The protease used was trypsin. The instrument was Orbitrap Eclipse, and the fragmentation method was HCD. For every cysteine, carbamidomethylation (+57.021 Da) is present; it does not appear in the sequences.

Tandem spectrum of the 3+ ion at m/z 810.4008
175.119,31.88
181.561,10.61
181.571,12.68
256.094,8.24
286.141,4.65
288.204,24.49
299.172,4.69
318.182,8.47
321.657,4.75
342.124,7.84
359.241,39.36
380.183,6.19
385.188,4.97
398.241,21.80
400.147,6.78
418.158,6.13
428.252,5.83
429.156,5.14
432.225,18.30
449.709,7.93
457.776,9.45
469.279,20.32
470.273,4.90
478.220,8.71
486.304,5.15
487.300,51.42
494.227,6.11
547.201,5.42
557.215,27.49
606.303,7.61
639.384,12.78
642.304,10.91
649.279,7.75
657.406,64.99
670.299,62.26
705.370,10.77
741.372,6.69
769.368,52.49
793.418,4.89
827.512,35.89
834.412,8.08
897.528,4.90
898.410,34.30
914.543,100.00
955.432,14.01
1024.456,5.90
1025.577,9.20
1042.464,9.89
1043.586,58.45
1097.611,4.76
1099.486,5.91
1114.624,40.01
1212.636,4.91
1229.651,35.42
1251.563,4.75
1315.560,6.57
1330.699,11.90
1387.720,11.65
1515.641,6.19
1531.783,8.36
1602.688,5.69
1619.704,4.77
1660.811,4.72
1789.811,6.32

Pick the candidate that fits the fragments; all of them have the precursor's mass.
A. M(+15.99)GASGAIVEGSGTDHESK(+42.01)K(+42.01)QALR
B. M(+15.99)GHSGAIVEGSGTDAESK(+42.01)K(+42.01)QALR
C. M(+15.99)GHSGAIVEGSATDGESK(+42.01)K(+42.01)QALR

Choice B, M(+15.99)GHSGAIVEGSGTDAESK(+42.01)K(+42.01)QALR. The b and y ions that match come to 11 for A, 30 for B and 25 for C.

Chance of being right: 0.85
Also possible: MGH(+15.99)SGAIVEGSGTDAESK(+42.01)K(+42.01)QALR (confidence 0.05)
Peak annotations for the first candidate: 175.119 = y1, 286.141 = internal-VEG, 288.204 = y2, 299.172 = internal-K(+42.01)Q, 342.124 = b3, 359.241 = y3, 385.188 = b8++, 428.252 = internal-SK(+42.01)K(+42.01), 429.156 = b4, 449.709 = b9++, 457.776 = y7++, 469.279 = internal-K(+42.01)K(+42.01)Q, 470.273 = y4-NH3, 478.220 = b10++, 487.300 = y4, 557.215 = b6, 606.303 = b7-CH4SO, 642.304 = a7, 649.279 = b14-H2O++, 657.406 = y5, 670.299 = b7, 705.370 = b8-CH4SO, 741.372 = a8, 769.368 = b8, 827.512 = y6, 834.412 = b9-CH4SO, 898.410 = b9, 914.543 = y7, 955.432 = b10, 1024.456 = b11-H2O, 1025.577 = y8-H2O, 1042.464 = b11, 1043.586 = y8, 1099.486 = b12, 1114.624 = y9, 1212.636 = y10-NH3, 1229.651 = y10, 1251.563 = b14-CH4SO, 1315.560 = b14, 1330.699 = y11, 1387.720 = y12, 1515.641 = b16, 1531.783 = y14, 1602.688 = b17, 1660.811 = y15